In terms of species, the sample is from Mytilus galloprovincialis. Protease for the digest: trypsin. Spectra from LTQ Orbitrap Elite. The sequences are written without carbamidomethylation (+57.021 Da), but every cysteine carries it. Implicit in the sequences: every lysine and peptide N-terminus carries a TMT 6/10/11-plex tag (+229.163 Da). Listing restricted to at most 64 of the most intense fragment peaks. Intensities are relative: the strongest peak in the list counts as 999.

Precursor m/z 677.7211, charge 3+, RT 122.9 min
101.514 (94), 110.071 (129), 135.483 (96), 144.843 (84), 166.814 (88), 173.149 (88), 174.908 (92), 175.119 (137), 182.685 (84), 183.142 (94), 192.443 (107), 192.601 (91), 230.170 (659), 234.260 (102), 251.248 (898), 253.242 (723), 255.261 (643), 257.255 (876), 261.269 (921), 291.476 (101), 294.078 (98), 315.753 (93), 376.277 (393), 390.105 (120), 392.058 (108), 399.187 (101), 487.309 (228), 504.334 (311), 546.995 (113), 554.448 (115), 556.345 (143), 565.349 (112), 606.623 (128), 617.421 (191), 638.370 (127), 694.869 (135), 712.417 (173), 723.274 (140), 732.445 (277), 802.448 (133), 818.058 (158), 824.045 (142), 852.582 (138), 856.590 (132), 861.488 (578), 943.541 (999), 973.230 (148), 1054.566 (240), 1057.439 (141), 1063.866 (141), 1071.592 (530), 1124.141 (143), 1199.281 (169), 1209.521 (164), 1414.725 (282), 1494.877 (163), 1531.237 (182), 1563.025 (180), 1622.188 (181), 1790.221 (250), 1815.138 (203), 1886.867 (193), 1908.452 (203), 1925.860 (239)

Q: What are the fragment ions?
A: y1 +K 376.277; y2 +Q 504.334; y3 +L 617.421; y4 +D 732.445; y5 +E 861.488; b6 943.541; b7 +Q 1071.592; b10 +VED 1414.725; y2-NH3 487.309; b4-NH3 712.417; b7-NH3 1054.566; whole tag 230.170

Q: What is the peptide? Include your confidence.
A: IRETVDQVEDLQK (confidence 0.99)

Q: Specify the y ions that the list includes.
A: y1, y2, y3, y4 and y5.

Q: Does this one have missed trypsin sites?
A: The count is 1, after R2.

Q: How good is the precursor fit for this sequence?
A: From the calculated m/z, 677.7211, an error of +0.1 ppm follows.

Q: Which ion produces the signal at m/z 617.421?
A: Peak at m/z 617.421, assigned y3: the last 3 residues (LQK), charge 1+.